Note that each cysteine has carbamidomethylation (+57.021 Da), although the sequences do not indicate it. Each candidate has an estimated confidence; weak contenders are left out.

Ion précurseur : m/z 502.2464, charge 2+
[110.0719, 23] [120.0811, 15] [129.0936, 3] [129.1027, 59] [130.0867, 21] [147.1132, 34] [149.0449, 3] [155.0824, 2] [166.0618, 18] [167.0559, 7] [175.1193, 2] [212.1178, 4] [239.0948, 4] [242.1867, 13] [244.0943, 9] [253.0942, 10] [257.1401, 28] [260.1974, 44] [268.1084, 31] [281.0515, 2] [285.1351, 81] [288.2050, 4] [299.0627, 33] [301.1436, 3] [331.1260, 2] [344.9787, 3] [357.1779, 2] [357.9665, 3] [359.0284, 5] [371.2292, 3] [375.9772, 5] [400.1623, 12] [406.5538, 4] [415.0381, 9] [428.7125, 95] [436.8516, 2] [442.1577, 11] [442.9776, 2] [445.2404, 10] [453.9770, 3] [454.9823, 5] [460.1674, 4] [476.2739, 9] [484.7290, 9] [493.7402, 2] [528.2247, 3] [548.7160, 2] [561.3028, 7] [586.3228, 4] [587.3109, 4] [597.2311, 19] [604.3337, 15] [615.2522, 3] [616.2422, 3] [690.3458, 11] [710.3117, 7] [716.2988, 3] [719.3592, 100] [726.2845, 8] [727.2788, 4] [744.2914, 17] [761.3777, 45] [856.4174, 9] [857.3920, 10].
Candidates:
- FHN(deam)QSELK (prob. 99%)
PTMs: deamidation on N3 | Chemical formula: C44H66N12O15 | Backbone bonds with an ion: 7 of 7 | Source protein: Sclerostin (SOST, Q9BQB4) | Protein positions: 173-180 | Measured neutral mass: 1002.478 Da
What each peak is: 147.1132: y1 +K, 260.1974: y2 +L, 476.2739: y4 +SE, 604.3337: y5 +Q, 719.3592: y6 +N(deam), 856.4174: y7 +H, 428.7125: y7^2, 285.1351: b2 +FH, 400.1623: b3 +N(deam), 528.2247: b4 +Q, 615.2522: b5 +S, 744.2914: b6 +E, 129.1027: y1-H2O, 130.0867: y1-NH3, 242.1867: y2-H2O, 371.2292: y3-H2O, 586.3228: y5-H2O, 587.3109: y5-NH3, 726.2845: b6-H2O, 257.1401: a2, 716.2988: a6, 244.0943: internal N(deam)Q, 253.0942: internal HN(deam), 331.1260: internal N(deam)QS, 460.1674: internal N(deam)QSE, 110.0719: imm. H, 120.0811: imm. F

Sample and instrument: The sample was taken from Homo sapiens. Enzyme used for proteolysis: trypsin. Peptides were fragmented with HCD.